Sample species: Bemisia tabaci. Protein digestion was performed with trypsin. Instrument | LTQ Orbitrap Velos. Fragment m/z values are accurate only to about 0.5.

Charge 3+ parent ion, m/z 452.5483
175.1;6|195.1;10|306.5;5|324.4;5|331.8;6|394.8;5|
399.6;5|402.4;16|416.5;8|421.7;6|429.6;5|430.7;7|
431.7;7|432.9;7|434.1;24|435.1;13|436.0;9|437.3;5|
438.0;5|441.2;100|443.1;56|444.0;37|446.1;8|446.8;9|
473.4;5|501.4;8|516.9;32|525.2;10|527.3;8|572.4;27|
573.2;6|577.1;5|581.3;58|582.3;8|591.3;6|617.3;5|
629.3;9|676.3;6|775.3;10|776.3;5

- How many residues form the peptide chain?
  Residue count: 12.

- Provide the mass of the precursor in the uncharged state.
  Neutral mass: 1354.623 Da; formula: (m/z − 1.00728) × 3.

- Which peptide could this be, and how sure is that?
  GHEGQQGHNVHR
Certainty: 98%

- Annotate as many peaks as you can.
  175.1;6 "y1"|195.1;10 "b2"|306.5;5 "none"|324.4;5 "none"|331.8;6 "y5^2"|394.8;5 "none"|
399.6;5 "none"|402.4;16 "none"|416.5;8 "b8^2"|421.7;6 "none"|429.6;5 "none"|430.7;7 "none"|
431.7;7 "none"|432.9;7 "none"|434.1;24 "none"|435.1;13 "none"|436.0;9 "none"|437.3;5 "none"|
438.0;5 "none"|441.2;100 "none"|443.1;56 "none"|444.0;37 "none"|446.1;8 "none"|446.8;9 "prec-18^3"|
473.4;5 "b9^2"|501.4;8 "none"|516.9;32 "y9^2"|525.2;10 "y4"|527.3;8 "none"|572.4;27 "y10-18^2"|
573.2;6 "none"|577.1;5 "none"|581.3;58 "y10^2"|582.3;8 "none"|591.3;6 "b11^2"|617.3;5 "none"|
629.3;9 "none"|676.3;6 "b7-18"|775.3;10 "none"|776.3;5 "none"